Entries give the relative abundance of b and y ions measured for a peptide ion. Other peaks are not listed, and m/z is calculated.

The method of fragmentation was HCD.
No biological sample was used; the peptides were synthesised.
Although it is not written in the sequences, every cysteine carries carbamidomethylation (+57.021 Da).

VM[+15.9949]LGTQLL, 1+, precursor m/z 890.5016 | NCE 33
132.102 120 = y1
245.186 40 = y2
247.111 1000 = b2
360.195 400 = b3
373.245 70 = y3
417.217 210 = b4
518.264 130 = b5
644.398 150 = y6
646.323 230 = b6
759.407 110 = b7

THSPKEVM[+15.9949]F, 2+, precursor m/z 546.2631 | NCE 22
239.114 875 = b2
326.146 250 = b3
463.724 375 = b8(2+)
495.739 250 = y8(2+)
766.380 375 = y6
853.412 1000 = y7

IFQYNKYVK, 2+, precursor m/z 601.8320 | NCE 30
147.113 870 = y1
261.160 340 = b2
409.245 110 = y3
471.756 130 = y7(2+)
545.290 1000 = y8(2+)
814.446 690 = y6
942.504 660 = y7
957.483 120 = b7
1089.573 380 = y8

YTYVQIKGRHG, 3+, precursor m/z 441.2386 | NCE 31
213.098 80 = y2
265.118 370 = b2
277.662 30 = y5(2+)
334.204 30 = y6(2+)
369.199 20 = y3
398.233 260 = y7(2+)
426.221 410 = y4
447.767 560 = y8(2+)
529.299 1000 = y9(2+)
554.316 440 = y5
555.309 120 = b9(2+)
579.823 990 = y10(2+)
667.400 470 = y6
795.458 390 = y7
894.527 110 = y8

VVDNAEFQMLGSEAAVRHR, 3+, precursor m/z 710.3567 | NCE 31
175.119 160 = y1
199.144 180 = b2
312.178 30 = y2
314.171 60 = b3
355.214 10 = y6(2+)
428.214 20 = b4
463.252 10 = y8(2+)
491.762 70 = y9(2+)
499.251 40 = b5
548.305 70 = y10(2+)
613.825 120 = y11(2+)
677.854 190 = y12(2+)
709.422 20 = y6
751.388 410 = y13(2+)
815.910 400 = y14(2+)
851.428 230 = y15(2+)
908.450 270 = y16(2+)
909.446 140 = b17(2+)
965.963 1000 = y17(2+)
982.518 30 = y9
1015.497 130 = y18(2+)